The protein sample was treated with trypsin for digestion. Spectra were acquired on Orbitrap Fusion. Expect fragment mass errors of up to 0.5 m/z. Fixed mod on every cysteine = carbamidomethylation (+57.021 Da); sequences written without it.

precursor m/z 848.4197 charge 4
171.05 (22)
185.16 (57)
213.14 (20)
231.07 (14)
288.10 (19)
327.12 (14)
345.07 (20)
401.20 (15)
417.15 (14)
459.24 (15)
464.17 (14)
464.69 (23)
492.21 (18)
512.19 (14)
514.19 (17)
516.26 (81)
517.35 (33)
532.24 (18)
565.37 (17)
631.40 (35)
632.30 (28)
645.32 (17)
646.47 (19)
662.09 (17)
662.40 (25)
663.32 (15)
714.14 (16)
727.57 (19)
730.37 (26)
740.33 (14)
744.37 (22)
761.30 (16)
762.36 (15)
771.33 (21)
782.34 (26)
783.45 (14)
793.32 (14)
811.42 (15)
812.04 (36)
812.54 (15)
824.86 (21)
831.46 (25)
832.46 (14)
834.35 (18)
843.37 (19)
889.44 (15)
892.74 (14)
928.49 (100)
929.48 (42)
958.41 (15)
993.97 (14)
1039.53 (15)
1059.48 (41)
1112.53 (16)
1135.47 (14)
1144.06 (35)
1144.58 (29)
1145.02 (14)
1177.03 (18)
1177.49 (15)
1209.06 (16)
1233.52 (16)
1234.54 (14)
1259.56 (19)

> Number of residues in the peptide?
It has 32 residues.

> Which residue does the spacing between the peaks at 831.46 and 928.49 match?
The residue matching the gap of 97.03 is proline (P), residue mass 97.05.

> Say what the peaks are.
459.24 y(4), 516.26 y(5), 631.40 y(6), 730.37 y(7), 831.46 y(8), 928.49 y(9), 843.37 y(16)^2, 892.74 y(17)^2, 993.97 y(19)^2, 1059.48 y(20)^2, 1144.06 y(22)^2, 1209.06 y(23)^2, 1259.56 y(24)^2, 213.14 b(2), 761.30 b(7), 1039.53 y(10)-NH3, 185.16 a(2), 744.37 y(21)^3 or b(7)-NH3, 958.41 b(9)-NH3 or b(18)^2, 517.35 y(5) isotope, 832.46 y(8) isotope, 929.48 y(9) isotope

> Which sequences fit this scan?
VIDDNFGLTEGLMTTVHAM[+15.9949]TATQPTVDGPSKK - highly likely or VIDDNFGLTEGLM[+15.9949]TTVHAMTATQPTVDGPSKK - less likely

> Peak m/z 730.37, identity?
m/z 730.37 is due to y(7), that is, the last 7 residues (VDGPSKK), charge 1+.

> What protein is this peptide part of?
Glyceraldehyde-3-phosphate dehydrogenase (Tery_2881, Q110M1), residues 166 to 197.

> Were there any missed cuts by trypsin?
1 left uncut: after K31.

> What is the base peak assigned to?
The peak at m/z 928.49 is y(9): the last 9 residues (PTVDGPSKK), charge 1+.